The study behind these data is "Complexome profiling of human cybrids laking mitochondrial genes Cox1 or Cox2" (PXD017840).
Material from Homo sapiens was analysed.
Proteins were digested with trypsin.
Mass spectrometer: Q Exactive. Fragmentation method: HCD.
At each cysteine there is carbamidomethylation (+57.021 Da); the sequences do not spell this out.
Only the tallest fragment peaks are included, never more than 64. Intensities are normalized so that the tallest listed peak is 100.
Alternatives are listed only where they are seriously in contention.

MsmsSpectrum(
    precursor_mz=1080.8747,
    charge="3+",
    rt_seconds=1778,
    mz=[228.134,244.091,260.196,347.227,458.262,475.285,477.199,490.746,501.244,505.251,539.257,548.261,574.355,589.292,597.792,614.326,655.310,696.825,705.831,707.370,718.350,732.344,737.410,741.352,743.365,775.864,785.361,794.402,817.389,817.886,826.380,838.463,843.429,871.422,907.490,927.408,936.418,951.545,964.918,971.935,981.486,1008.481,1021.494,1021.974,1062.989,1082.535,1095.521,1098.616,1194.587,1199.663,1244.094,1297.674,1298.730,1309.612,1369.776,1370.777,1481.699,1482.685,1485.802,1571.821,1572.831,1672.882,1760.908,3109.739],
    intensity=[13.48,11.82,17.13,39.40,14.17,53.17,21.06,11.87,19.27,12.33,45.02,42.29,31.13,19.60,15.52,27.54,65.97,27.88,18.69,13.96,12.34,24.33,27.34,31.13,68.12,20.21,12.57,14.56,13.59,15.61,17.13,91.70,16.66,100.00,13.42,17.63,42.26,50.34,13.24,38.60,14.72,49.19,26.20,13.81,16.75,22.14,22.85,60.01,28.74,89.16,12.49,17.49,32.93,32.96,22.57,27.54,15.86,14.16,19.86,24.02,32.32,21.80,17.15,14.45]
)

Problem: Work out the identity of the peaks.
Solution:
228.134	internal VQ
260.196	y2+
347.227	y3+
458.262	y4-NH3+
475.285	y4+
501.244	b4+
539.257	b9-H2O++
548.261	b9++
574.355	y5+
597.792	b10++
614.326	b5+
655.310	b11++
696.825	b12-H2O++
705.831	b12++
732.344	b13-H2O++
737.410	y6+
741.352	b13++
743.365	b6+
775.864	b14-H2O++
826.380	b15-H2O++
838.463	y7+
843.429	a7+
871.422	b7+
927.408	b17-H2O++
936.418	b17++
951.545	y8+
971.935	b18++
1008.481	b8+
1062.989	b20-H2O++
1095.521	b9+
1098.616	y9+
1194.587	b10+
1199.663	y10+
1244.094	b23-NH3++
1298.730	y11+
1309.612	b11+
1369.776	y12+
1370.777	y12+ isotope
1481.699	b13+
1482.685	b27-NH3++
1571.821	y14+
1572.831	y14+ isotope
1672.882	y15+

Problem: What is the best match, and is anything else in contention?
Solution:
  SRQELEQHSVDTASTSDAVTFITYVQSLK - 99%

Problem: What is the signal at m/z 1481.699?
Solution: m/z 1481.699 is b13+: the first 13 residues (SRQELEQHSVDTA), charge 1+.

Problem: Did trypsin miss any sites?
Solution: Uncut after R2; total 1.

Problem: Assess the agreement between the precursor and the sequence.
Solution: From the calculated m/z, 1080.8721, an error of +2.4 ppm follows.